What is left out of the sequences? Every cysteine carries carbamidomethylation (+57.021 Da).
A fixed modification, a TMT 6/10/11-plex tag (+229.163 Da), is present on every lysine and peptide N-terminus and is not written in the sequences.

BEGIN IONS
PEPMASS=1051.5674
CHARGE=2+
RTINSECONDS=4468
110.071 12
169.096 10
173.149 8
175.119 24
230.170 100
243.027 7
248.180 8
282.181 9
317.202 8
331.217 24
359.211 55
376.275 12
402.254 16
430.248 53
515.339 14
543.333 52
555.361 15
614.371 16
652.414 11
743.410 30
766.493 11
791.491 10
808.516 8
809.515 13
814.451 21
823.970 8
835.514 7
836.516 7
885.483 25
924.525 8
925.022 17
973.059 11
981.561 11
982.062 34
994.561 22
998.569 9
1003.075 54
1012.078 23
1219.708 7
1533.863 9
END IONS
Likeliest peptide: EALAEAALES(+79.97)PRPALVR
Certainty: secure, 99%
Modified residues: phosphorylation on S10 | Formula: C86[13C]4H154N24[15N]O30P | Precursor error: +3.2 ppm | Explained intensity: 61% | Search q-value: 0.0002 | From protein: Na(+)/H(+) exchange regulatory cofactor NHE-RF1 (NHERF1, O14745) | Position in protein: 271-287 | Organism: Homo sapiens | Observed mass: 2101.120 Da
Explained peaks: 230.17 [intact tag], 359.21 [b1], 430.25 [b2], 543.33 [b3], 743.41 [b5], 885.48 [b7], 175.12 [y1], 331.22 [a1], 814.45 [b6], 402.25 [a2], 614.37 [b4], 555.36 [y5], 515.34 [a3], 791.49 [y7-NH3], 169.10 [PA internal], 282.18 [PAL internal], 998.57 [b8], 808.52 [y7]

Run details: Sample species: Homo sapiens. Conditions of this sample: strain: HuCCT1; material: biliary tract cancer cells; extract: IMAC phosphopeptide enrichment. Proteins were proteolysed with trypsin. Instrument of acquisition: Q Exactive.